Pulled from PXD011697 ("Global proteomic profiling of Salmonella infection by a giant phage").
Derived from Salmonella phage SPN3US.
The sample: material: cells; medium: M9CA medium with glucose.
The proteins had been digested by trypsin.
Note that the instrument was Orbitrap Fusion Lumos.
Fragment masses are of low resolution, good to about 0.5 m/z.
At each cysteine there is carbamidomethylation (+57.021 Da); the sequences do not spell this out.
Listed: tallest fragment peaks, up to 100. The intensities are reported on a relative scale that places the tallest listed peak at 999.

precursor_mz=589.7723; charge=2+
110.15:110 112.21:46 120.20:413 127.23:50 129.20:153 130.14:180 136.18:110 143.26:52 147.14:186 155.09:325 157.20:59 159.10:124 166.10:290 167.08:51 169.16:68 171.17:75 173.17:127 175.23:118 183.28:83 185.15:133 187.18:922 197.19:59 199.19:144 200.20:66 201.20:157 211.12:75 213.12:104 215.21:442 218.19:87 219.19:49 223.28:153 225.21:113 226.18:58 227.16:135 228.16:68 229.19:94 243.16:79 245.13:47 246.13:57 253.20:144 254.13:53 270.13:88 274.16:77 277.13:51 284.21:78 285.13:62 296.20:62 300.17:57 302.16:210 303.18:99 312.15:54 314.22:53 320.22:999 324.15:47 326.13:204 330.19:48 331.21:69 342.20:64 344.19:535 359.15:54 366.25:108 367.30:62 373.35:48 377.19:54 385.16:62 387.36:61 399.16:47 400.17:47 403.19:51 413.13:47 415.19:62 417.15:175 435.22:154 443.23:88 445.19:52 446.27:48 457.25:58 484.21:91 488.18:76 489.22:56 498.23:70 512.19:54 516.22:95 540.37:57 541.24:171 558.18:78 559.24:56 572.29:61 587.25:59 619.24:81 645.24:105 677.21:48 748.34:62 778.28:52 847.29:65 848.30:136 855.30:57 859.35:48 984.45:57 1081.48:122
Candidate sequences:
* TIEVDWDPGF (0.99)
Mods: none
Elemental formula: C55H75N11O18
Calculated mass: 1177.5292 Da
Mass error: +0.8 ppm
Matched intensity: 42%
Bond coverage: 7 of 9
Identified fragments: y(1) = 166.10, y(2) = 223.28, y(3) = 320.22, y(4) = 435.22, b(2) = 215.21, b(3) = 344.19, b(4) = 443.23, b(7) = 859.35, y(3)-H2O = 302.16, y(4)-H2O = 417.15, b(2)-H2O = 197.19, b(3)-H2O = 326.13, b(5)-H2O = 540.37, a(2) = 187.18, a(4) = 415.19, imm. F = 120.20, imm. W = 159.10